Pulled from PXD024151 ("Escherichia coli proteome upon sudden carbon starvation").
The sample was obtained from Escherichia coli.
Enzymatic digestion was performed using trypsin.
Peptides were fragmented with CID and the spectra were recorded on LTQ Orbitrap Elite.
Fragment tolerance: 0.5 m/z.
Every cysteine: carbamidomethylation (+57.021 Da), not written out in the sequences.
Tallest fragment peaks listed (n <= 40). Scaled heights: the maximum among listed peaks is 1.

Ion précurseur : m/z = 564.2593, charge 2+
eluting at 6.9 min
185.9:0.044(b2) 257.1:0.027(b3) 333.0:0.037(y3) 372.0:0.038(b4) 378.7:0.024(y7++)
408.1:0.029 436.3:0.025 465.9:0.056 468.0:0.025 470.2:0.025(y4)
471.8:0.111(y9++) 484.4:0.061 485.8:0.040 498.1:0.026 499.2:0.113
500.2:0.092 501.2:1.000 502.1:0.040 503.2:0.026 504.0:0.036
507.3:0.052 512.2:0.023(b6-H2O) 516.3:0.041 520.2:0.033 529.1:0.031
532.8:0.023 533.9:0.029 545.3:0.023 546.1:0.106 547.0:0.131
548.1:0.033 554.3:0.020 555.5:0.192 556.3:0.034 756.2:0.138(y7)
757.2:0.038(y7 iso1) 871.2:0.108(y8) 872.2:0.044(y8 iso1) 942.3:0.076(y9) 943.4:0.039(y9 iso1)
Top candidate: NAADGTQHGEK (almost certain, 99%)
Mods: none | Molecular formula: C44H70N16O19 | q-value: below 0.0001 | Source protein: Inner membrane protein YbjJ (ybjJ, P75810) | Position in protein: 197-207